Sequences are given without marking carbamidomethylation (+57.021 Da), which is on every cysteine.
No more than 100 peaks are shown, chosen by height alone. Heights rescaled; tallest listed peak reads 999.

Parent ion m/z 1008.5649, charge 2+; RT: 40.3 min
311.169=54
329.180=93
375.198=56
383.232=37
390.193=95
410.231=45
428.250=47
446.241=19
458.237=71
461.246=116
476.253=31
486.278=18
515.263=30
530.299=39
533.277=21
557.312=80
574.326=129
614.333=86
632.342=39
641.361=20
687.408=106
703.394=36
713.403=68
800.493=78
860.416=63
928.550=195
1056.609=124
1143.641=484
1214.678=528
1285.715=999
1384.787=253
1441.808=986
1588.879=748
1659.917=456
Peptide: VGTVAFGVAASQGALLLAGGEK [0.99]
Intensity explained: 86% | Backbone bonds with an ion: 12 of 21 | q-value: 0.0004 | Measured neutral mass: 2015.115 Da
Assignments: 1285.715 (y14), 1441.808 (y16), 1588.879 (y17), 1214.678 (y13), 1143.641 (y12), 1659.917 (y18), 1384.787 (y15), 928.550 (y10), 574.326 (y6), 1056.609 (y11), 687.408 (y7), 614.333 (b7-18), 557.312 (b6-18), 800.493 (y8), 713.403 (b8-18), 428.250 (b5), 632.342 (b7)

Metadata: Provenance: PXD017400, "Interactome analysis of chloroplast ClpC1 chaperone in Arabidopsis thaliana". Taxon: Arabidopsis thaliana. Sample details: material: rosette leaf, StrepTactin affinity eluate. Digestion was done with trypsin. Mass spectrometer used: Q Exactive.